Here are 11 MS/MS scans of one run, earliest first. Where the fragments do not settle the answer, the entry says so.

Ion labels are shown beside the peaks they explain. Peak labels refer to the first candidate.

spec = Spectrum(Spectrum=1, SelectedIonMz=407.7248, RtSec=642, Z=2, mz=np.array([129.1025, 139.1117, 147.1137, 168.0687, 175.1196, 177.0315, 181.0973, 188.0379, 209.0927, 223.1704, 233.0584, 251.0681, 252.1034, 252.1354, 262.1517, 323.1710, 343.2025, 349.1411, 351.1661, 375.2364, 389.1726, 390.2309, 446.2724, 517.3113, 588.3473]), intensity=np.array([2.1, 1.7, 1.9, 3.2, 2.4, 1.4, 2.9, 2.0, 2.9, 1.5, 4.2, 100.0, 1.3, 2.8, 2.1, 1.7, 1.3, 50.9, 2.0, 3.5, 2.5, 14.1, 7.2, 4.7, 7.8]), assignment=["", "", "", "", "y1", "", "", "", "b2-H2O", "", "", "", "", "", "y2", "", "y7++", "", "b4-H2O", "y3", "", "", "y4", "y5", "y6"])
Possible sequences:
* EPAAAISR (high, 90%)

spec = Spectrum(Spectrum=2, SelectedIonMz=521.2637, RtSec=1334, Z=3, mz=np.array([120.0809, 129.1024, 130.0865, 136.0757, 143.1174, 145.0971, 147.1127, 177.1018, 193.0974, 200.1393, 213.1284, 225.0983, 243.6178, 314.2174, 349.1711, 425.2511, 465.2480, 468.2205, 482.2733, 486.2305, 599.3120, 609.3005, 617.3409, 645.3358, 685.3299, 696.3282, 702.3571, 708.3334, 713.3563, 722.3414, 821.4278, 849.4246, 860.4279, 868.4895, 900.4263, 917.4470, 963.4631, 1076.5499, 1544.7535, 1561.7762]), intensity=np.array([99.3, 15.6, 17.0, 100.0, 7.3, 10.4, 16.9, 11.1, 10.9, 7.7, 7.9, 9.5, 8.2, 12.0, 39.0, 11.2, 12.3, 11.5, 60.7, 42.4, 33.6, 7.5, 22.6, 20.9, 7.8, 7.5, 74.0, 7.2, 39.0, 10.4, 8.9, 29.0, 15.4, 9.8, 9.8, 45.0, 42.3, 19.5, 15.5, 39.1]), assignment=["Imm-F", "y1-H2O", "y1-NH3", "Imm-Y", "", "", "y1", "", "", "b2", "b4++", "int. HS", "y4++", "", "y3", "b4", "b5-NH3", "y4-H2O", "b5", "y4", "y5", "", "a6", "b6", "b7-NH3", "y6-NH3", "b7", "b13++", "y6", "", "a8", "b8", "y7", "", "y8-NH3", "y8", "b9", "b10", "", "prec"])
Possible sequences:
* K(me)GPQGYGFNLHSDK (high, 90%)

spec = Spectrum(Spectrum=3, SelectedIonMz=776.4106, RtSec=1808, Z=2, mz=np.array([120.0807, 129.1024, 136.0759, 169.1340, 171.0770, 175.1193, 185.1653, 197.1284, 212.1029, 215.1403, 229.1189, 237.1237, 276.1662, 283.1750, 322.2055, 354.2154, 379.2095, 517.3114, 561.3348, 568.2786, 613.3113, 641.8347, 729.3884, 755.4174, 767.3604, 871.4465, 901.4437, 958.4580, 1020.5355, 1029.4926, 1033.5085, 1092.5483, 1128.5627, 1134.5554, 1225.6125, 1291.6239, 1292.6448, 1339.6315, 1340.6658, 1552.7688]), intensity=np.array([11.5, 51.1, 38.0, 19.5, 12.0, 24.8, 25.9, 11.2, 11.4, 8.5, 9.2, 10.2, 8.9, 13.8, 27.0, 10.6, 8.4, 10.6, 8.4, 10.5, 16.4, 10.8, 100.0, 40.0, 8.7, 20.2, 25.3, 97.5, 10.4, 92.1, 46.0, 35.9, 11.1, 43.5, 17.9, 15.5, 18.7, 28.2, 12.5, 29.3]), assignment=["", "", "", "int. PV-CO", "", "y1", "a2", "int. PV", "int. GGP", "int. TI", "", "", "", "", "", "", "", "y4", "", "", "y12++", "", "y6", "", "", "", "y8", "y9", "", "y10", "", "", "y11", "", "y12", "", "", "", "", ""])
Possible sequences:
* LVGGPVAGGDPN(deam)QTIR (high, 90%)
* LVGGPVAGGDPNQ(deam)TIR (very low, 5%)
The fragments leave the site open.

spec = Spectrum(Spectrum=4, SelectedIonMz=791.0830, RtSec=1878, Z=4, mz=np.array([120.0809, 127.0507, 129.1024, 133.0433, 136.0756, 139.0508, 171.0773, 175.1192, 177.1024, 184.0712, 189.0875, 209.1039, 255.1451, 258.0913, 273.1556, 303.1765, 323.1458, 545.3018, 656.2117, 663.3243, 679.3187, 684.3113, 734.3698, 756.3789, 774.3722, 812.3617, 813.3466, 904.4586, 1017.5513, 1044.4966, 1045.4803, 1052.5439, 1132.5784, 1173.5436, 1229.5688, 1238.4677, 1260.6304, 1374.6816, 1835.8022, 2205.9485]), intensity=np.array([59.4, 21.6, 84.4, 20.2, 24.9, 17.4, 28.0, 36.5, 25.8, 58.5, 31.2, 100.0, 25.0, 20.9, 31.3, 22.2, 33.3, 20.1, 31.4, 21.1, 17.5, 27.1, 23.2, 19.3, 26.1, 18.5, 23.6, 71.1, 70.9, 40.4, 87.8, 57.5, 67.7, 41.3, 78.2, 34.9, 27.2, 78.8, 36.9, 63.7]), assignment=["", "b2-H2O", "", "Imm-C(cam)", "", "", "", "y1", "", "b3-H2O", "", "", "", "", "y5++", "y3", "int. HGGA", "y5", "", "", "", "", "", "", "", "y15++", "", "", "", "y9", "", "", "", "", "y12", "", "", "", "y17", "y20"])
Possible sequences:
* GSGVGEC(cam)GDHPC(cam)LPN(deam)PC(cam)HGGAPC(cam)QNLEAGR (moderate, 70%)
* GSGVGEC(cam)GDHPC(cam)LPNPC(cam)HGGAPC(cam)QNLEAGR picked at isotope +1 (very low, 5%)

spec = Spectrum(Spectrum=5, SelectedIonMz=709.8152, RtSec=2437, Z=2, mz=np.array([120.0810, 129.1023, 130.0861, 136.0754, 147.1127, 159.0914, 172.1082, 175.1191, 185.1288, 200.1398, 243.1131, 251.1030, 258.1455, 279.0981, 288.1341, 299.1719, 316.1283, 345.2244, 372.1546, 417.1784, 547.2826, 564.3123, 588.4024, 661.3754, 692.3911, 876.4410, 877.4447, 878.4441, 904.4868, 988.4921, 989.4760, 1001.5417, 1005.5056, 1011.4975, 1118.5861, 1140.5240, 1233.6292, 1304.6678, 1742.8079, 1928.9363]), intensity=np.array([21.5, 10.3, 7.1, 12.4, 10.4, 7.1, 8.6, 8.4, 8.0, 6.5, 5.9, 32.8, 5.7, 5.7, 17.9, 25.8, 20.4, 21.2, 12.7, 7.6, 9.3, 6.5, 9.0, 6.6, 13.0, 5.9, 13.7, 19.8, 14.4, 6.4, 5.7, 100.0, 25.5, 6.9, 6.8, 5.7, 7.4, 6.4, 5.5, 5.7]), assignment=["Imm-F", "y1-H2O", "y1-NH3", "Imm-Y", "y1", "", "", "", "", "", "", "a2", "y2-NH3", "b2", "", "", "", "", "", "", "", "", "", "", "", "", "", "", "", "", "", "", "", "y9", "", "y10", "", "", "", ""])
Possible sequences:
* DYEN(deam)GFGNFVQK (low, 60%)
* DYENGFGN(deam)FVQK (very low, 10%)
* DYENGFGNFVQ(deam)K (very low, 5%)
The fragments leave the site open.

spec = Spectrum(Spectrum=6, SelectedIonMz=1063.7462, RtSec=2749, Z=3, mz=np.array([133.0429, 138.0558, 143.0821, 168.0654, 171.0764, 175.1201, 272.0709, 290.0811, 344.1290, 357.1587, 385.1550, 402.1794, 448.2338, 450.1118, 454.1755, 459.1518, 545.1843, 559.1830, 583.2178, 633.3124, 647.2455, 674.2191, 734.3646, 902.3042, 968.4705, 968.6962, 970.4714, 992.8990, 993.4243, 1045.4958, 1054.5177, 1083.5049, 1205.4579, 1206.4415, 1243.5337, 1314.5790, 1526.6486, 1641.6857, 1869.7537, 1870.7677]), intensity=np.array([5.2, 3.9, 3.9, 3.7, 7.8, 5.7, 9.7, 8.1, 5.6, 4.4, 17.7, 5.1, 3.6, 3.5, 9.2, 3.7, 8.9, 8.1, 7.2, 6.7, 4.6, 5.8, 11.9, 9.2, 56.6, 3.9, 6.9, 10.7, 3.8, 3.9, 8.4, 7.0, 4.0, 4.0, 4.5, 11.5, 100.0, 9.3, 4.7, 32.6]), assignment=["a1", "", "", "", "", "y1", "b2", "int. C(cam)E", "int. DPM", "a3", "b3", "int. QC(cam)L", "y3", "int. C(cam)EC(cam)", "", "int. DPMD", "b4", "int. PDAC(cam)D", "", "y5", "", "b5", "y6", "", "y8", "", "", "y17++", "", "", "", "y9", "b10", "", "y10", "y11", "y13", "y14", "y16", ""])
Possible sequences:
* C(cam)Q(-nh3)LC(cam)EC(cam)SGNIDPMDPDAC(cam)DPHTGQC(cam)LR (moderate, 75%)

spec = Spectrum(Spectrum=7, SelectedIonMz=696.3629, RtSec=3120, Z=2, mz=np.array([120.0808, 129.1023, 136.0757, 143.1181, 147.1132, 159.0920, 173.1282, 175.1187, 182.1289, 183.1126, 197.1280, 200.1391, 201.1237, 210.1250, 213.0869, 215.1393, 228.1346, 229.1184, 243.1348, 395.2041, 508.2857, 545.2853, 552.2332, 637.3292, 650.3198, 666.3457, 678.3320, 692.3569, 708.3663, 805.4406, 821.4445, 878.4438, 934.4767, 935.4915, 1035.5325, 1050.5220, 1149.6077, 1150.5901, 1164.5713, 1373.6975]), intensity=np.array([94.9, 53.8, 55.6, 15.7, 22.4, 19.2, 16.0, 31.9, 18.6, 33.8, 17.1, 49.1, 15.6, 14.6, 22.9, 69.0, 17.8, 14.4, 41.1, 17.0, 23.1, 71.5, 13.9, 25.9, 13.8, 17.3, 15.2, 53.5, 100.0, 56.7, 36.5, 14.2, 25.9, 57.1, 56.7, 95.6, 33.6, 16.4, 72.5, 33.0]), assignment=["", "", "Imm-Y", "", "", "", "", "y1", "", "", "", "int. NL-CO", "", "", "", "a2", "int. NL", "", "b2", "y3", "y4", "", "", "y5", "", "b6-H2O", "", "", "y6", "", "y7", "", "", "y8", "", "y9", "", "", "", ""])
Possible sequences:
* ELVN(deam)NLAEIYGR (very high, 98%)

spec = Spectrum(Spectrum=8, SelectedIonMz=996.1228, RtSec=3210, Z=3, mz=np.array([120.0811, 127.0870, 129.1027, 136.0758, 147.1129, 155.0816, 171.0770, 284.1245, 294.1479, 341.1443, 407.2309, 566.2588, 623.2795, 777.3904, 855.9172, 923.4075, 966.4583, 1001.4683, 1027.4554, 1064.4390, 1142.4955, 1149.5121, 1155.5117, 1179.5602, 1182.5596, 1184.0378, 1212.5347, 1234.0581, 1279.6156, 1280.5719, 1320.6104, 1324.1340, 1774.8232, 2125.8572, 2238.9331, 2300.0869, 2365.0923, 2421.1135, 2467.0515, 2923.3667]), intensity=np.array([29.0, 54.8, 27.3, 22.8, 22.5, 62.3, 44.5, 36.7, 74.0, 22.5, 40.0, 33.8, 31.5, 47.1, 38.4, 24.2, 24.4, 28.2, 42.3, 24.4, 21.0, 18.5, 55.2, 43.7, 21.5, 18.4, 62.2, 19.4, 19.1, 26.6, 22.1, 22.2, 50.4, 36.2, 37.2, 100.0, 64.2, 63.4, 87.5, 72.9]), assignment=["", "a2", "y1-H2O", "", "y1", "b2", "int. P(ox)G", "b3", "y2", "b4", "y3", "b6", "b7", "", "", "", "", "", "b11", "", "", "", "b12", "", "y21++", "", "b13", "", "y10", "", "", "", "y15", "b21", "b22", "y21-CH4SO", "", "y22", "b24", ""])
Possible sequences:
* GPEGPQGPP(ox)GHQGP(ox)P(ox)GPDEC(cam)EILDIIM(ox)K (very low, 35%)
* GPEGPQGPP(ox)GHQGPP(ox)GP(ox)DEC(cam)EILDIIM(ox)K (very low, 35%)
The fragments leave the site open.

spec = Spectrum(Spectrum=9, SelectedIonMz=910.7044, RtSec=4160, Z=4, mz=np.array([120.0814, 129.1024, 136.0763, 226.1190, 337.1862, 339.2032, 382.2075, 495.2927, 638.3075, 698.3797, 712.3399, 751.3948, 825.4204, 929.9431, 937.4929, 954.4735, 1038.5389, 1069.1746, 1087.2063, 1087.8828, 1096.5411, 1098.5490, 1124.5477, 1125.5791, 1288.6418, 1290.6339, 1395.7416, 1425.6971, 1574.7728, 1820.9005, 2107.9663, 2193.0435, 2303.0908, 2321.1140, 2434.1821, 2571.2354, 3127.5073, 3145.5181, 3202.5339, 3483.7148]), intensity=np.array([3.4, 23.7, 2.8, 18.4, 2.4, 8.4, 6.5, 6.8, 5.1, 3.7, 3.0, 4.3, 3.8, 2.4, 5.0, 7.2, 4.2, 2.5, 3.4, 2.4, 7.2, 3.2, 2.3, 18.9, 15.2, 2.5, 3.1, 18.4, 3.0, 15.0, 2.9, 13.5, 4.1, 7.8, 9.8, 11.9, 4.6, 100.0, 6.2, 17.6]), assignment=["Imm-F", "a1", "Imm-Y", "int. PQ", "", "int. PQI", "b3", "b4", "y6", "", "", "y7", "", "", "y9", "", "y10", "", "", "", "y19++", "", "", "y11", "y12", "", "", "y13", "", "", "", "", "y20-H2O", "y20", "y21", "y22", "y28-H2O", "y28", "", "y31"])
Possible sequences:
* (cam)-VPQIPFGSSVHIEPYTELYHYSTSVITSSSTR (very low, 35%)

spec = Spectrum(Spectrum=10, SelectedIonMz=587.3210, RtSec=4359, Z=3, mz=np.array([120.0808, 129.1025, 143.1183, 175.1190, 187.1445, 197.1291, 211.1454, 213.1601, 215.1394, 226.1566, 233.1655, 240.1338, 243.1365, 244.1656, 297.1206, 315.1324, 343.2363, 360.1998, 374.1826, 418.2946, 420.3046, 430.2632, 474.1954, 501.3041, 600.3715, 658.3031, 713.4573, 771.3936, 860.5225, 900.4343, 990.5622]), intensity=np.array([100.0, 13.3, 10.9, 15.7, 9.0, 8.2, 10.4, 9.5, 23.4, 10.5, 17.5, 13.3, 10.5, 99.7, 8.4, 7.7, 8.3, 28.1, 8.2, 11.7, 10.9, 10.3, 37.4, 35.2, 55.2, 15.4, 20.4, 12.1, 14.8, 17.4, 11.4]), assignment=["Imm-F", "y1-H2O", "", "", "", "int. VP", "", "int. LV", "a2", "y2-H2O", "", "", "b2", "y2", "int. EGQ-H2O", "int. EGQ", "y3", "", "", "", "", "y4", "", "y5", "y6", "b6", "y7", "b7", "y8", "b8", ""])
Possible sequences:
* LQ(deam)EGQTLEFLVASVPK (high, 90%)
* LQEGQ(deam)TLEFLVASVPK (very low, 5%)
The fragments leave the site open.

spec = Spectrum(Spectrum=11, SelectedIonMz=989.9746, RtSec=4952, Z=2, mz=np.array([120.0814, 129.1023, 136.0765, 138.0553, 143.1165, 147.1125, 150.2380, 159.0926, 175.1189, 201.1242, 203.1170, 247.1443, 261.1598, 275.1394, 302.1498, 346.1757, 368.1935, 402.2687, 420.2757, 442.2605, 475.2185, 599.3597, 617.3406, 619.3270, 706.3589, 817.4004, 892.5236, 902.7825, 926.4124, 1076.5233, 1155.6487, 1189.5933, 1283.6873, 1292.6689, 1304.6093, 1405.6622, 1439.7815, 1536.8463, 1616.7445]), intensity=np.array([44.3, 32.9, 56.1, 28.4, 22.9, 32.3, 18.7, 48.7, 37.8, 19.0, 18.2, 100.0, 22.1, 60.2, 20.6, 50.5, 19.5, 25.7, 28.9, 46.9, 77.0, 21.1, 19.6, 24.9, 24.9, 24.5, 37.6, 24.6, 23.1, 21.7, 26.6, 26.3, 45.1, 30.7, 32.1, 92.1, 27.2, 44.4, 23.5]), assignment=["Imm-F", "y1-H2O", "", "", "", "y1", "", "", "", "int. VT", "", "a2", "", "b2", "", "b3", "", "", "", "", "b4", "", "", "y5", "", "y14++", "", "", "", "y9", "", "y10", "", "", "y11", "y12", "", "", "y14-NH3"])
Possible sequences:
* (+26)-TFAEVTDLDNEVNNMLK (moderate, 80%)

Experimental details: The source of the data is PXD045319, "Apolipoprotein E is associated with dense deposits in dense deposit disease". The material is from Homo sapiens. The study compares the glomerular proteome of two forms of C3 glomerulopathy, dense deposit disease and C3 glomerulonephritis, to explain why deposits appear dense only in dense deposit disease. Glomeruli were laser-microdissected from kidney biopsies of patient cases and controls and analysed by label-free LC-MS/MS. Sample conditions: material: laser-microdissected glomeruli (FFPE kidney biopsy). The digest was prepared with trypsin.